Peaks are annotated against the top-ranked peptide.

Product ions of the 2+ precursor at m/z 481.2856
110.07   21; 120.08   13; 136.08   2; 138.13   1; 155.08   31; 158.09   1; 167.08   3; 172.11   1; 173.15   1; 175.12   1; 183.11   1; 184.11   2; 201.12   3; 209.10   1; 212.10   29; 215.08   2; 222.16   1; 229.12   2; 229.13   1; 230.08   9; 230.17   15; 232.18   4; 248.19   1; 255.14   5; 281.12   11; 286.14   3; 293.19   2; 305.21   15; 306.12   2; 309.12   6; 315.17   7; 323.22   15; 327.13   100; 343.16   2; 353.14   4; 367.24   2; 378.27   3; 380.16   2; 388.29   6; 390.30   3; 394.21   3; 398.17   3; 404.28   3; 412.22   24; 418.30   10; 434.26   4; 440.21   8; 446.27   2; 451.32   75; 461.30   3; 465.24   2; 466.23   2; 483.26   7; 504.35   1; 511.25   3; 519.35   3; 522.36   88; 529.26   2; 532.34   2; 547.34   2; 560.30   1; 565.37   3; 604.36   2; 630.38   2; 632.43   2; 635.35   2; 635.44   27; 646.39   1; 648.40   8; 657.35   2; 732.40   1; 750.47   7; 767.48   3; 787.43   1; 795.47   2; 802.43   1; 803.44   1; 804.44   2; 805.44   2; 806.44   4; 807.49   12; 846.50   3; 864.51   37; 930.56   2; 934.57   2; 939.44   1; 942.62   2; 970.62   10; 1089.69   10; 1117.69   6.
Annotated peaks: 155.08 is internal PG | 305.21 is tag ion | 309.12 is b4-18 | 327.13 is b4 | 412.22 is a5 | 440.21 is b5 | 451.32 is y1 | 483.26 is a6 | 504.35 is y2-18 | 511.25 is b6 | 522.36 is y2 | 635.44 is y3
ID: GDPGLAK(+304.21)
Certainty: 0.40
Not ruled out: GPDGLAK(+304.21) (prob. 0.20)
These differ by one swap of neighbours.

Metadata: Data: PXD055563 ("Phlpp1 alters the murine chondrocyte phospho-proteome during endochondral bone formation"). organism=Mus musculus. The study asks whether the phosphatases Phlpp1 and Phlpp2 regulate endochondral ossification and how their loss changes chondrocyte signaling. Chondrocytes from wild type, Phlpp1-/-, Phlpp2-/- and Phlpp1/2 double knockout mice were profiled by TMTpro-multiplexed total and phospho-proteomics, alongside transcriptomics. Conditions of this sample: material: chondrocytes; extract: total protein (unenriched); fraction: 11. The peptides come from proteins digested with trypsin. Analysis was carried out on Orbitrap Fusion Lumos.